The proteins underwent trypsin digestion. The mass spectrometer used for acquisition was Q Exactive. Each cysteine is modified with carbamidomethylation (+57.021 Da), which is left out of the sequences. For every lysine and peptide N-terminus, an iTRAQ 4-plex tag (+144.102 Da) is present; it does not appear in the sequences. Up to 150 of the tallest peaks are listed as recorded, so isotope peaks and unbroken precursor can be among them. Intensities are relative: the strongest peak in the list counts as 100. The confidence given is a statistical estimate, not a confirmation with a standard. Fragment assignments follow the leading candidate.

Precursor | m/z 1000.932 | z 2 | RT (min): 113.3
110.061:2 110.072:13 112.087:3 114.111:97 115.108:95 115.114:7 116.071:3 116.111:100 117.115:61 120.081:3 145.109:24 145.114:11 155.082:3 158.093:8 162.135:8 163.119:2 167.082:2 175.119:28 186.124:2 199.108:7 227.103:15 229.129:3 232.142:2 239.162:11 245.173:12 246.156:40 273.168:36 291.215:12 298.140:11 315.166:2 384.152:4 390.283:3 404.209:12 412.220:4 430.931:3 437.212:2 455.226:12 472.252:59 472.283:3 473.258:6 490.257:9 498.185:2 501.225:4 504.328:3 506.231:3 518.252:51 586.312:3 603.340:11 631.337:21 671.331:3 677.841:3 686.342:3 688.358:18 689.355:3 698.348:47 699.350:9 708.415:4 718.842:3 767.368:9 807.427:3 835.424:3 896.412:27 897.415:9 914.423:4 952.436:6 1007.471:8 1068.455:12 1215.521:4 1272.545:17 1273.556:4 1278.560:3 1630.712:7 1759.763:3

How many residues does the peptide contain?
Residue count: 16.

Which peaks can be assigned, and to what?
175.119: y1+ +R | 246.156: y2+ +A | 472.252: y4+ +PE | 698.348: y6+ +PE | 273.168: b1+ +Q | 404.209: b2+ +M | 518.252: b3+ +N | 631.337: b4+ +L | 688.358: b5+ +G | 835.424: b6+ +F | 1007.471: b8+ +GD | 158.093: y1-NH3+ | 229.129: y2-NH3+ | 455.226: y4-NH3+ | 767.368: y7-H3PO4+ | 896.412: y8-H3PO4+ | 1068.455: y10-H3PO4+ | 1215.521: y11-H3PO4+ | 1272.545: y12-H3PO4+ | 1630.712: y15-H3PO4+ | 501.225: b3-NH3+ | 671.331: b5-NH3+ | 245.173: a1+ | 490.257: a3+ | 603.340: a4+ | 807.427: a6+ | 199.108: PE-CO internal | 227.103: PE internal | 298.140: PEA internal | 112.087: imm R-NH3 | 120.081: imm F | 145.109: cleaved tag | 114.111: reporter ion | 115.108: reporter ion | 115.114: reporter ion | 116.111: reporter ion | 117.115: reporter ion | 473.258: y4+ 13C | 689.355: b5+ 13C | 699.350: y6+ 13C | 897.415: y8-H3PO4+ 13C | 1273.556: y12-H3PO4+ 13C

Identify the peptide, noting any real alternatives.
QMNLGFGDES[Phospho]PEPEAR
Confidence in the match: 99%
Other contenders: none

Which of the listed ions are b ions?
b1, b2, b3, b4, b5, b6 and b8.

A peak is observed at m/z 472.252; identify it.
You are looking at y4+ at m/z 472.252, which corresponds to the last 4 residues (PEAR), charge 1+.

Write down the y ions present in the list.
y1, y2, y4 and y6.

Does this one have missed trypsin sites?
It has none.